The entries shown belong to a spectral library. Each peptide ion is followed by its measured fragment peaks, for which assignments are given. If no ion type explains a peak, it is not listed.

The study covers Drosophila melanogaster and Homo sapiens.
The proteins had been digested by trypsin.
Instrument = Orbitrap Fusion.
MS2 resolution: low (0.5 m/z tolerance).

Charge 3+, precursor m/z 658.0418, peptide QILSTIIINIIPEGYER
136.02 28 imm Y
175.05 40 y1
242.09 28 b2
375.76 261 y6(2+)
441.86 91 b8(2+)
498.71 26 b9(2+)
507.09 30 y4-NH3
524.12 90 y4
543.32 24 b5
555.25 24 b10(2+)
638.32 96 b6-H2O
653.22 44 y5
750.25 999 y6
751.26 318 y6 13C
769.37 145 b7
770.35 32 b7 13C
863.33 211 y7
864.43 121 y7 13C
882.44 43 b8
883.44 24 b8 13C
976.45 54 y8
978.47 57 b9-H2O
1090.40 84 y9
Confidence: almost certain

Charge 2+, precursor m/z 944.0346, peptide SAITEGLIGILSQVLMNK
159.06 327 b2
272.12 432 b3
392.04 601 y3
484.18 347 b5-H2O
505.15 415 y4
541.07 999 b6-H2O
559.16 419 b6
604.09 358 y5
654.23 333 b7-H2O
672.33 518 b7
927.35 324 a10
932.28 467 y8
1102.78 397 y10
Confidence: almost certain

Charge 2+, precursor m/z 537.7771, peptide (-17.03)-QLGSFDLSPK
120.09 631 imm F
147.00 235 y1
197.16 482 a2
207.07 134 b2-H2O
225.11 400 b2
244.12 999 y2
282.03 101 b3
331.11 486 y3
341.15 292 a4
351.04 368 b4-H2O
353.77 220 y6(2+)
369.14 323 b4
444.17 371 y4
498.13 97 b5-H2O
541.20 97 y5-H2O
559.17 746 y5
560.20 188 y5 13C
613.23 93 b6-H2O
688.12 78 y6-H2O
706.28 911 y6
707.28 321 y6 13C
850.23 249 y8
Confidence: almost certain